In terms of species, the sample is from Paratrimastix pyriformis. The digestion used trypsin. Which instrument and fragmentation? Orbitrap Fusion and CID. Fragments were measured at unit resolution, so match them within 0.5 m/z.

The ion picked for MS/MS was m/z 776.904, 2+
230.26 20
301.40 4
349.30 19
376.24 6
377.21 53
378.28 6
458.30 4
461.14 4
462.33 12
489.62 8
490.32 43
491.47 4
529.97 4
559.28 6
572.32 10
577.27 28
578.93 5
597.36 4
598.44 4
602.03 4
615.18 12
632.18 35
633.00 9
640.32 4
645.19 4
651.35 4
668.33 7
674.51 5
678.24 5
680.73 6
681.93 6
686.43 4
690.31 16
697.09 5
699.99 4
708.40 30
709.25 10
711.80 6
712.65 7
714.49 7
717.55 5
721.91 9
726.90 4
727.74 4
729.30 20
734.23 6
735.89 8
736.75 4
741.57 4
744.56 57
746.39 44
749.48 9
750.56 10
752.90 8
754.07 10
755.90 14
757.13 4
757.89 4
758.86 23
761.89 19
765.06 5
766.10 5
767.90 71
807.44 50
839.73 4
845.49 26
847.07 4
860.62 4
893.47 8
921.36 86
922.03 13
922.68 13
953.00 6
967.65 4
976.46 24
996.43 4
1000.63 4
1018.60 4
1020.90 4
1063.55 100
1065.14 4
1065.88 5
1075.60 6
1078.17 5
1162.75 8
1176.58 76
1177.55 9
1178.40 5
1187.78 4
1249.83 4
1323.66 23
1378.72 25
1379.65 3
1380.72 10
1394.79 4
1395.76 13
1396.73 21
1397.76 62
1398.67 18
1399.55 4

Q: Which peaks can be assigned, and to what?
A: a1 349.30 | b1 377.21 | b1 13C 378.28 | a2 462.33 | b2 490.32 | b2 13C 491.47 | b3-H2O 559.28 | b3 577.27 | y6-NH3 615.18 | y6 632.18 | y6 13C 633.00 | b4-H2O 690.31 | b4 708.40 | b4 13C 709.25 | y7-NH3 729.30 | y7 746.39 | p-H2O 2+ 767.90 | b5 807.44 | y8 845.49 | a6 893.47 | y9 976.46 | b7-H2O 1000.63 | b7 1018.60 | y10 1063.55 | b8 1075.60 | b9 1162.75 | y11 1176.58 | y11 13C 1177.55 | b11 1378.72 | b11 13C 1379.65

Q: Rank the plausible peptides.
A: (tmt)-FISMVNPGSSER
Probability correct: 99%

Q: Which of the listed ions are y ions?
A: y6, y7, y8, y9, y10 and y11.

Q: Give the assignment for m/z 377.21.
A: The identity of the m/z 377.21 peak is b1: the first residue (F), charge 1+.

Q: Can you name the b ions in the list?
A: b1, b2, b3, b4, b5, b7, b8, b9 and b11.

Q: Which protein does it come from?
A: Exocyst complex component Sec3 PIP2-binding N-terminal domain-containing protein (PAPYR_2571, A0ABQ8US07), residues 46 to 57.